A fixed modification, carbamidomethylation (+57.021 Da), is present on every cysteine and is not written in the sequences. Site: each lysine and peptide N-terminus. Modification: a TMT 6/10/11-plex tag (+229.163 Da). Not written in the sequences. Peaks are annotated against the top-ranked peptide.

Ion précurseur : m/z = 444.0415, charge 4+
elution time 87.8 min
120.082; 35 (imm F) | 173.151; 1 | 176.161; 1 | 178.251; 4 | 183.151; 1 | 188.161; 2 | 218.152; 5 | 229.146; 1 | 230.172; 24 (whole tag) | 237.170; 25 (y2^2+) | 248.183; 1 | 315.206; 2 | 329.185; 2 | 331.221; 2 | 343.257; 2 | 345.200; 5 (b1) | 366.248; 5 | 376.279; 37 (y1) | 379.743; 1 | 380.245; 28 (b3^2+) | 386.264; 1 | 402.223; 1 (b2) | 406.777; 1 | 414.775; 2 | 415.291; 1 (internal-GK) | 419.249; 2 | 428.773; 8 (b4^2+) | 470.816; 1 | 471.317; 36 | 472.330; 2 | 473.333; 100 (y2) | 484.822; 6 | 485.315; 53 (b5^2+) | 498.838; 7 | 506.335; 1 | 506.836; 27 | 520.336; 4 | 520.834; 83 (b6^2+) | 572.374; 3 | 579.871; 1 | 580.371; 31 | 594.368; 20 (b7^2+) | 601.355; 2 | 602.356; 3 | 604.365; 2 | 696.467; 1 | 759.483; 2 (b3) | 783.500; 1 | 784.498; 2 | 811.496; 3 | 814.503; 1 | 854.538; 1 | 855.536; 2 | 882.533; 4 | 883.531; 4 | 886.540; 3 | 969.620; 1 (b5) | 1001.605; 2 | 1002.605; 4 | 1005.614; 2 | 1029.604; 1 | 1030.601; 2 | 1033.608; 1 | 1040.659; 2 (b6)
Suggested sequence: DGKPIAFIPK
Est. probability: 99%
PTMs: only the fixed ones
Mass error: +11.3 ppm
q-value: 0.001
From protein: CRISPR-associated protein Cas5 (Dhaf_3937, B8FSG3)
Residues: 199-208
Species: Desulfitobacterium hafniense
Precursor neutral mass: 1772.137 Da
Residues whose order the peaks leave open: none

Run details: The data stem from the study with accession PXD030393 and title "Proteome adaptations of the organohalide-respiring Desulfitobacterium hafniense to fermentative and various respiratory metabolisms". Biological source: Desulfitobacterium hafniense DCB-2. Sample conditions: strain: DCB-2; material: cells; extract: OFF-Gel peptide fraction; fraction: 11. Protease used: trypsin. Recorded with HCD fragmentation (instrument: Orbitrap Fusion Lumos).